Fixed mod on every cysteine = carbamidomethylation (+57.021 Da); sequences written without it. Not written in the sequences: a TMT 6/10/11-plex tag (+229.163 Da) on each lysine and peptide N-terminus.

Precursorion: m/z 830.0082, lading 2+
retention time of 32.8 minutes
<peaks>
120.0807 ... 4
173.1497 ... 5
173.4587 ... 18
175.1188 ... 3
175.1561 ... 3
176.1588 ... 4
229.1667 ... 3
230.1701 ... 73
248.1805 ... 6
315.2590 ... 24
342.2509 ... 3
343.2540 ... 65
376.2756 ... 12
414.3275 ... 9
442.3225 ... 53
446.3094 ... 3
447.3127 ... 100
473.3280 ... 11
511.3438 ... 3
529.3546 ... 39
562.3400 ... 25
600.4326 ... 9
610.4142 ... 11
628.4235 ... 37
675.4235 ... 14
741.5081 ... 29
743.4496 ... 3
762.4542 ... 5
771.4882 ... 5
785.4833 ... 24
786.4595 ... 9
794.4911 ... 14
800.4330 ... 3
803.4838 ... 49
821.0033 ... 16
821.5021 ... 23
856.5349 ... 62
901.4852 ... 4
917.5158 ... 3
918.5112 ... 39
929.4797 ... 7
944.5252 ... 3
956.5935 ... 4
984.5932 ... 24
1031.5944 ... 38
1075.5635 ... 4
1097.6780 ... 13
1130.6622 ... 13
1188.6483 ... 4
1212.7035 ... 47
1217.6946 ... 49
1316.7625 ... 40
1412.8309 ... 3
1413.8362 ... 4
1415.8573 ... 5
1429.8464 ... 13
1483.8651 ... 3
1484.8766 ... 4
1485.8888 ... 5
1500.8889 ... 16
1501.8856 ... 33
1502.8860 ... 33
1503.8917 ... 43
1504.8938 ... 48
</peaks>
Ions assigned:
mz,ion
447.3127,y2
562.3400,y3
675.4235,y4
803.4838,y5
918.5112,y6
1031.5944,y7
1130.6622,y8
1217.6946,y9
1316.7625,y10
343.2540,b1
442.3225,b2
529.3546,b3
628.4235,b4
741.5081,b5
856.5349,b6
984.5932,b7
1097.6780,b8
1212.7035,b9
785.4833,b10^2
786.4595,y5-17
901.4852,y6-17
511.3438,b3-18
610.4142,b4-18
315.2590,a1
414.3275,a2
600.4326,a4
956.5935,a7
821.0033,precursor-18^2
821.5021,precursor-17^2
230.1701,tag ion
Likeliest peptide: LVSVIDQIDKA, very strong
Modifications: only the fixed ones
Mass error: -0.1 ppm
Explained intensity: 74%
Backbone bonds with an ion: 10 of 10
From protein: Radial spoke head protein 9 homolog (RSPH9, Q9H1X1)
Protein positions: 140-150
Observed mass: 1658.002 Da
Cleavage: one end was not made by the enzyme

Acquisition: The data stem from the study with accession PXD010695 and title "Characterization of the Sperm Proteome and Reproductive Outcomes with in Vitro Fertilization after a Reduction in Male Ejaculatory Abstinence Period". Biological source: Homo sapiens. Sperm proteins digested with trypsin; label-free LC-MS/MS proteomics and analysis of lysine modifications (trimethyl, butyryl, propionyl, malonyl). Experimental condition: material: sperm from semen; clinical group: normal. Digestion enzyme: trypsin. The spectra come from Orbitrap Fusion, and fragmentation was by HCD.